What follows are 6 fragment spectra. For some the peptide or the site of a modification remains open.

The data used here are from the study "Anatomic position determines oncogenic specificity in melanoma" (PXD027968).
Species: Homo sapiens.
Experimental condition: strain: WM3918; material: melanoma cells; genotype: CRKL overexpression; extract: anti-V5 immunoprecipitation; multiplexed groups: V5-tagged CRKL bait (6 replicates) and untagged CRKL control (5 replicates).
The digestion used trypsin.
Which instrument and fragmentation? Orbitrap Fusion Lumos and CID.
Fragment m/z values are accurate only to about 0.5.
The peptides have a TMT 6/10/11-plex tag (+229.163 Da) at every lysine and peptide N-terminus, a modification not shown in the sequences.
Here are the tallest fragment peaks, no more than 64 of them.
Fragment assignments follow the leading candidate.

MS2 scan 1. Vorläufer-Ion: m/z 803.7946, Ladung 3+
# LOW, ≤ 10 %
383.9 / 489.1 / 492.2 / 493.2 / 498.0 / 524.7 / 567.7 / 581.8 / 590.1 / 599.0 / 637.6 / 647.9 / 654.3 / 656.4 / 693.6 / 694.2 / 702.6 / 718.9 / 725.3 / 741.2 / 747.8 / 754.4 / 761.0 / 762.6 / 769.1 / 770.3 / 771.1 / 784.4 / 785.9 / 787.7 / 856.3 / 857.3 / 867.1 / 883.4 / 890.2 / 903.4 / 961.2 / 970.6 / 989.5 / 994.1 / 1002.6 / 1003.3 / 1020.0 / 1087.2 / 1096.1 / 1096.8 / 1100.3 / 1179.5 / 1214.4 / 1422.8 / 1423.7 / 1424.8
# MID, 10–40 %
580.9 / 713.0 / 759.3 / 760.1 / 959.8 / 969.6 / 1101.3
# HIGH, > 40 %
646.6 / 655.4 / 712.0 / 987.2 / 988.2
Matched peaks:
  492.2 y5
  493.2 y5+i
  646.6 b11-H2O^2
  655.4 b11^2
  712.0 b12^2
  760.1 b13^2
  784.4 b6
  890.2 y9
  959.8 b17^2
  969.6 y10-H2O
  970.6 y10-H2O+i
  987.2 y10
  994.1 b18-H2O^2
  1096.1 b20^2
  1100.3 y11
  1422.8 b12
  1423.7 b12+i
Best match: VIGSPTPLTTLLPGDLLSGESL
Est. probability: 90%
PTMs: only the fixed ones
Precursor error: +0.1 ppm
Backbone bonds with an ion: 6 of 21
Measured neutral mass: 2408.362 Da

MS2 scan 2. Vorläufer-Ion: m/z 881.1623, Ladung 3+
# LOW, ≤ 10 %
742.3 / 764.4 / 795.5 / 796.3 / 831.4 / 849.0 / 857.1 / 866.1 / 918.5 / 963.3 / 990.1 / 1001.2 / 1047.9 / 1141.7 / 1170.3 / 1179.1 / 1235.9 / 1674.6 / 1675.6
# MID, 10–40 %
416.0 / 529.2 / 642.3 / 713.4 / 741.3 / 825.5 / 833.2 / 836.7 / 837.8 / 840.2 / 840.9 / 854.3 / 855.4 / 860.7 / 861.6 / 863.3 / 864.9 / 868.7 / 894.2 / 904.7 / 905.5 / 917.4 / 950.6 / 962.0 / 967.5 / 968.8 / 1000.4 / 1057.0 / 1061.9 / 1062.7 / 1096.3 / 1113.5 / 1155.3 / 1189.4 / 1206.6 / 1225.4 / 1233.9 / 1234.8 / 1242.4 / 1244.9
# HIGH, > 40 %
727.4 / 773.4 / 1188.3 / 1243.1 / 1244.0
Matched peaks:
  416.0 b2
  529.2 b3
  642.3 b4
  713.4 a5
  727.4 b9^2
  741.3 b5
  742.3 b5+i
  764.4 y10-H2O^2
  773.4 y10^2
  831.4 b11-H2O^2
  833.2 y6
  840.9 b11^2
  854.3 b6
  855.4 b6+i
  894.2 y12^2
  905.5 b12^2
  962.0 y7
  967.5 b7
  968.8 b13^2
  1000.4 y14^2
  1047.9 y15-H2O^2
  1057.0 y15^2
  1061.9 b14^2
  1096.3 b8
  1113.5 y16^2
  1155.3 b15^2
  1188.3 y9
  1189.4 y9+i
  1233.9 b17^2
  1674.6 y11
  1675.6 y11+i
Best match: GEILVIIEKPEEQWWSAR
Est. probability: 99%
PTMs: only the fixed ones
Precursor error: -1.2 ppm
Backbone bonds with an ion: 14 of 17
Measured neutral mass: 2640.465 Da

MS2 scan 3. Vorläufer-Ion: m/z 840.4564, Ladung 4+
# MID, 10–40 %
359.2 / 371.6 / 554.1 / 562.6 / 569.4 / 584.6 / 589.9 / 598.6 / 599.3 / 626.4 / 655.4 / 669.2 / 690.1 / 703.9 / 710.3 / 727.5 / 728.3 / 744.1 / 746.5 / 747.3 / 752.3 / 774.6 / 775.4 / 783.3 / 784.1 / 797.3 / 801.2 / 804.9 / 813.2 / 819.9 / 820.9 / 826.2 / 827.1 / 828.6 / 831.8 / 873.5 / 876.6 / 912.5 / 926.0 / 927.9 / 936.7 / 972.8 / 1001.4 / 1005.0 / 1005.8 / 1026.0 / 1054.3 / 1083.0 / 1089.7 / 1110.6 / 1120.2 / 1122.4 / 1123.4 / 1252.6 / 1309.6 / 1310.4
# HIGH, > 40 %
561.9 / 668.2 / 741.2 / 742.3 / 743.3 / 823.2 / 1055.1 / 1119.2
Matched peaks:
  359.2 y3
  371.6 y7^2
  561.9 y11^2
  569.4 b4
  626.4 y12^2
  668.2 b5
  669.2 b5+i
  742.3 y7
  743.3 y7+i
  819.9 b15^2
  876.6 b16^2
  912.5 y9
  1005.0 b18^2
  1054.3 b19^2
  1119.2 b20^2
  1122.4 y11
  1123.4 y11+i
  1252.6 b23^2
  1309.6 b12
Best match: GPGQVPTATSALSLELQEVEPLGLPQASPSR
Est. probability: 90%
PTMs: only the fixed ones
Precursor error: -0.5 ppm
Backbone bonds with an ion: 12 of 30
Measured neutral mass: 3357.796 Da

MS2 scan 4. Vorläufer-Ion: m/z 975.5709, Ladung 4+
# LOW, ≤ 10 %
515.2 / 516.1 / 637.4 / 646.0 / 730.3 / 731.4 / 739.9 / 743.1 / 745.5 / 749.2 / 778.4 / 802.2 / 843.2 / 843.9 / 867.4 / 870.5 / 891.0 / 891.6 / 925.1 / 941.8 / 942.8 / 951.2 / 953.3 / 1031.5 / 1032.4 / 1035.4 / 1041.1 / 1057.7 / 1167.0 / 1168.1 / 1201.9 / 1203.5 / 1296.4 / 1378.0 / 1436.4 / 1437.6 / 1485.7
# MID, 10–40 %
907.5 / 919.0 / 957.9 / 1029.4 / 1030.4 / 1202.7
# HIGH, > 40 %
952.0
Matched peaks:
  515.2 y7^2
  646.0 b11^2
  730.3 y4
  731.4 y4+i
  907.5 b16^2
  1029.4 y7
  1030.4 y7+i
  1202.7 b10-NH3 or b22^2
Best match: EPVRAPAVAVAPTPVQPPIIVAPVATVPAMPQEK
Est. probability: 60%
Measured neutral mass: 3898.254 Da

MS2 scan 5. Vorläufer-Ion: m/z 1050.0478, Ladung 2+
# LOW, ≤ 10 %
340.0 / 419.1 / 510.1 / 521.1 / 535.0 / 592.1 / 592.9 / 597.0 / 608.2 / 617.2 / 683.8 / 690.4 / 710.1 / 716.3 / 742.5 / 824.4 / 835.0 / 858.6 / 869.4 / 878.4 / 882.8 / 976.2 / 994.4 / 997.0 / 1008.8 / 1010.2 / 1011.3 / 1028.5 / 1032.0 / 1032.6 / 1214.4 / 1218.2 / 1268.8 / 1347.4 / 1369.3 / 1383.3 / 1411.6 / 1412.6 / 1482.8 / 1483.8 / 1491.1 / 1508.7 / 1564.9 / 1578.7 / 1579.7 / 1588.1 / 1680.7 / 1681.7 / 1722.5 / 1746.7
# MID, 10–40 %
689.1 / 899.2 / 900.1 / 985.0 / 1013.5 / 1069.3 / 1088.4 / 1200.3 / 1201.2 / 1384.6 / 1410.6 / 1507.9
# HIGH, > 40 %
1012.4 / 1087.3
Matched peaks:
  521.1 b3
  535.0 y6
  592.1 y7
  689.1 b5
  899.2 b7
  900.1 b7+i
  994.4 b8-H2O
  1012.4 b8
  1013.5 b8+i
  1069.3 y12-H2O
  1087.3 y12
  1088.4 y12+i
  1200.3 y13
  1201.2 y13+i
  1410.6 y15
  1411.6 y15+i
  1507.9 b13
  1508.7 b13+i
  1578.7 y17
Best match: M(ox)GSPAPLLPGDLLGGGSDSI
Est. probability: 90%
PTMs: oxidation on M1
Precursor error: -0.4 ppm
Backbone bonds with an ion: 6 of 19
Measured neutral mass: 2098.081 Da

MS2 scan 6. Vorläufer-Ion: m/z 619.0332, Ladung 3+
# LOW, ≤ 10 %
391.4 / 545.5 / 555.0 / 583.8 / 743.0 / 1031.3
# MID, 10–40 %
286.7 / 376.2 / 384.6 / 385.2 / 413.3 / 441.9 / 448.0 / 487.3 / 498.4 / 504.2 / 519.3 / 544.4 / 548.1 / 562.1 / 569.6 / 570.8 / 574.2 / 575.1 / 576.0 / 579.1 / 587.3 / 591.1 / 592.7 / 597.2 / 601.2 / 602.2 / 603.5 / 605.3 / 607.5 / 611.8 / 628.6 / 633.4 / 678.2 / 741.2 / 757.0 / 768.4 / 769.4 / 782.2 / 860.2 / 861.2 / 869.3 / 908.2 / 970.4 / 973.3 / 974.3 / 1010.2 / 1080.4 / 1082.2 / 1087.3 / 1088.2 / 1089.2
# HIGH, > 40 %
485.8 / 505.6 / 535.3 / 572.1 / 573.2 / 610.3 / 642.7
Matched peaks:
  286.7 y3^2
  376.2 y1
  413.3 y6^2
  487.3 b7^2
  498.4 y8^2
  535.3 b9-H2O^2
  544.4 b9^2
  572.1 y3
  583.8 b10-H2O^2
  591.1 y9^2
  592.7 b10^2
  642.7 b11^2
  768.4 y5
  769.4 y5+i
  860.2 b6
  973.3 b7
  1087.3 b9
  1088.2 b9+i
Best match: QTGTGWIGGPVPVK
Est. probability: 99%
PTMs: only the fixed ones
Precursor error: +0.5 ppm
Backbone bonds with an ion: 8 of 13
Measured neutral mass: 1854.078 Da